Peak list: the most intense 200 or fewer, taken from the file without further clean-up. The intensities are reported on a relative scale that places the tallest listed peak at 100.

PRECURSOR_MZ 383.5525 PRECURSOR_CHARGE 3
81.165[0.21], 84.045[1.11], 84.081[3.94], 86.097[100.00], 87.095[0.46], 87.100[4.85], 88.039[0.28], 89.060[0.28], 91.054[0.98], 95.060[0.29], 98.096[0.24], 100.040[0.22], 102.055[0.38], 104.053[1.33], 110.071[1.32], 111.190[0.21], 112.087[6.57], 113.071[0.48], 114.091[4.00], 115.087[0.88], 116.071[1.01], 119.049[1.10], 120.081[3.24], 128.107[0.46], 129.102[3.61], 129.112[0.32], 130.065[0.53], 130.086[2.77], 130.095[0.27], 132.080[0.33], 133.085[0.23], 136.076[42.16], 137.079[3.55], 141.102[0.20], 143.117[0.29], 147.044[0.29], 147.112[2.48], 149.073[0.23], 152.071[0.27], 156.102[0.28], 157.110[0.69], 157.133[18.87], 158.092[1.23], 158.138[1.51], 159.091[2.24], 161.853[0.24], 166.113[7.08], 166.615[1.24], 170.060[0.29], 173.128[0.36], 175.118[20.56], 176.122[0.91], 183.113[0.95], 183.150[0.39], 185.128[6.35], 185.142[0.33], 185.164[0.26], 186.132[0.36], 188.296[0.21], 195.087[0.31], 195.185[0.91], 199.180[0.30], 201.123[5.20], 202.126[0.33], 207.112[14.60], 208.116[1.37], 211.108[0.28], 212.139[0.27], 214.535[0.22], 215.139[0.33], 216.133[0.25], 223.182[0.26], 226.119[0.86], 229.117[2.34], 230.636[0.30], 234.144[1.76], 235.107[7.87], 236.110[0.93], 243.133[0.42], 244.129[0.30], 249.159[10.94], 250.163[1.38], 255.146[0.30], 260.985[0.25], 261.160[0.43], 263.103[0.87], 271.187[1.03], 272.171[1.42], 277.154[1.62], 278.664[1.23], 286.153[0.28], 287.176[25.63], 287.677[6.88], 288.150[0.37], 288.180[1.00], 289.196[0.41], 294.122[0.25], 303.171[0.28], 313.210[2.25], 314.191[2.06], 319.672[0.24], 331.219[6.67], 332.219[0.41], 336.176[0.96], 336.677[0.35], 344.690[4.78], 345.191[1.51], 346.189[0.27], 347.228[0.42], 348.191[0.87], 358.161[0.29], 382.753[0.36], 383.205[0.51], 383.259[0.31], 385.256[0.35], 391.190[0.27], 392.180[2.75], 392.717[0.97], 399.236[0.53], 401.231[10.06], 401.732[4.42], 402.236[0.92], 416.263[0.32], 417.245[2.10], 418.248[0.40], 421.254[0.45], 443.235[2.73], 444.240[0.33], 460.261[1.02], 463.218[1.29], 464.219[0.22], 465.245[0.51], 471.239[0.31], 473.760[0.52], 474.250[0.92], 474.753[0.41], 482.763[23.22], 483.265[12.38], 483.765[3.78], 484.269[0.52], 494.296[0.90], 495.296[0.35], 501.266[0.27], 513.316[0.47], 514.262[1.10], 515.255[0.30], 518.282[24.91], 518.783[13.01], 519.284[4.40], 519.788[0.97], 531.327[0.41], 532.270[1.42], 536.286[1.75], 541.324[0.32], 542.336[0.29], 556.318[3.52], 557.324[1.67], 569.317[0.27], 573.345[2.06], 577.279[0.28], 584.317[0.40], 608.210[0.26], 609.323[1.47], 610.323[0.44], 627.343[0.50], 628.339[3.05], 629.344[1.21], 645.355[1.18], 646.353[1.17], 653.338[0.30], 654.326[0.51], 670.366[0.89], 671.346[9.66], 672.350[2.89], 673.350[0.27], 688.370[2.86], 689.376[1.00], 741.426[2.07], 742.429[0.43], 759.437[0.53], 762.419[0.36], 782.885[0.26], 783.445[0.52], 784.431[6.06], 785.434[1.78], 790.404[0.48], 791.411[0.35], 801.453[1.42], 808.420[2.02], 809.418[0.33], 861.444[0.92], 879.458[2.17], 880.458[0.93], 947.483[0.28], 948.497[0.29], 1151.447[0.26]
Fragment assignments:
mz,ion
175.118,y1
331.219,y2
166.113,y2 2+
460.261,y3
230.636,y3 2+
573.345,y4
287.176,y4 2+
688.370,y5
344.690,y5 2+
801.453,y6
401.231,y6 2+
482.763,y7 2+
518.282,y8 2+
185.128,b2
348.191,b3
158.092,y1-NH3
313.210,y2-H2O
314.191,y2-NH3
443.235,y3-NH3
556.318,y4-NH3
278.664,y4-NH3 2+
670.366,y5-H2O
671.346,y5-NH3
336.176,y5-NH3 2+
783.445,y6-H2O
784.431,y6-NH3
392.717,y6-NH3 2+
473.760,y7-H2O 2+
474.250,y7-NH3 2+
157.133,a2
201.123,LD-CO internal
207.112,AY-CO internal
215.139,LE-CO internal
229.117,LD internal
235.107,AY internal
243.133,LE internal
249.159,YL-CO internal
277.154,YL internal
358.161,DLE internal
392.180,YLD internal
399.236,LER internal
463.218,AYLD internal
514.262,DLER internal
84.045,imm(E-H2O)
86.097,imm(L/I)
88.039,imm(D)
102.055,imm(E)
112.087,imm(R-NH3)
129.112,imm(R)
136.076,imm(Y)
87.100,imm(L/I) M+1
137.079,imm(Y) M+1
158.138,a2 M+1
166.615,y2 2+ M+1
176.122,y1 M+1
186.132,b2 M+1
202.126,LD-CO internal M+1
208.116,AY-CO internal M+1
236.110,AY internal M+1
250.163,YL-CO internal M+1
287.677,y4 2+ M+1
288.180,y4 2+ M+2
332.219,y2 M+1
336.677,y5-NH3 2+ M+1
345.191,y5 2+ M+1
401.732,y6 2+ M+1
402.236,y6 2+ M+2
444.240,y3-NH3 M+1
464.219,AYLD internal M+1
474.753,y7-NH3 2+ M+1
483.265,y7 2+ M+1
483.765,y7 2+ M+2
484.269,y7 2+ M+3
518.783,y8 2+ M+1
519.284,y8 2+ M+2
519.788,y8 2+ M+3
557.324,y4-NH3 M+1
672.350,y5-NH3 M+1
673.350,y5-NH3 M+2
689.376,y5 M+1
785.434,y6-NH3 M+1
Assignment: LAYLDLERR, probability 99%
Modified residues: none
Molecular formula: C51H85N15O15
Explained intensity: 84%
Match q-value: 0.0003
From protein: Phospholipid:diacylglycerol acyltransferase (LRO1, P40345)
Position in protein: 288-296
Species: Saccharomyces cerevisiae
Order taken from the database: none

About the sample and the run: Sample from Saccharomyces cerevisiae. Recorded for this sample: material: purified Dot1p protein (gel band). Enzymatic digestion was performed using trypsin. Acquisition instrument: Q Exactive HF.